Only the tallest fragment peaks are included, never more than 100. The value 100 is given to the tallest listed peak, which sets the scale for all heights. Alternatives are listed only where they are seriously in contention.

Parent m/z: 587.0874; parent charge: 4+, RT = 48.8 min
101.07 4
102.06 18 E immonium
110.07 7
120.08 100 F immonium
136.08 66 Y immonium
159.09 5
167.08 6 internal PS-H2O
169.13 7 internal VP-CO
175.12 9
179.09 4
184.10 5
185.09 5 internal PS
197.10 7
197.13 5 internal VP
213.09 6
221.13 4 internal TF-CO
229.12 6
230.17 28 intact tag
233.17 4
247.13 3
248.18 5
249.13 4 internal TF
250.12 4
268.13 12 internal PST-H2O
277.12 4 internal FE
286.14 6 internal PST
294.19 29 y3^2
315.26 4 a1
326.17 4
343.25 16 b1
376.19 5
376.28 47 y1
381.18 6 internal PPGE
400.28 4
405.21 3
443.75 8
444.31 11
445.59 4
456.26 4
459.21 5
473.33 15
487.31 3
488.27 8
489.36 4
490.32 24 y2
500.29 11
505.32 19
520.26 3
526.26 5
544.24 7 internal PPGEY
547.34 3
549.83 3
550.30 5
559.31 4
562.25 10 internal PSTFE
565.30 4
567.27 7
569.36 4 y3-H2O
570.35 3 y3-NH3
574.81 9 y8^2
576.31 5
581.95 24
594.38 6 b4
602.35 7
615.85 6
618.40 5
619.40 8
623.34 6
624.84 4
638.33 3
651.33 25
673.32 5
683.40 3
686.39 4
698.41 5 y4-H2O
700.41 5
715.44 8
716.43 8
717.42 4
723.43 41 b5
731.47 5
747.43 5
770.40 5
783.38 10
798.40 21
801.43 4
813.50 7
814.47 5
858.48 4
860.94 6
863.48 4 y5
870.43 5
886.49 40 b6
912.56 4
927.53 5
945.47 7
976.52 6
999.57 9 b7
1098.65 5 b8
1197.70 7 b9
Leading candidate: (tmt)-LPPGEYIVVPSTFEPNK(tmt)
Confidence: 99%
Modifications: a TMT 6/10/11-plex tag on the N-terminus and a TMT 6/10/11-plex tag on K17; Molecular formula: C105[13C]8H175N21[15N]2O30; Calculated mass: 2344.3084 Da; Precursor mass error: +5.1 ppm; Protein match: Calpain-1 catalytic subunit (Capn1, P97571); Residues the ladder does not order: P2-G4, P10-T12, F13-E14

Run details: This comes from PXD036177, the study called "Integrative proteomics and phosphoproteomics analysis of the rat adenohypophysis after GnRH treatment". This sample is of Rattus norvegicus origin. Experimental condition: material: adenohypophysis; multiplexed conditions: negative control and GnRH (gonadorelin) treated. Digestion of the proteins employed trypsin. The mass spectrometer used was Q Exactive HF, with HCD as the fragmentation method.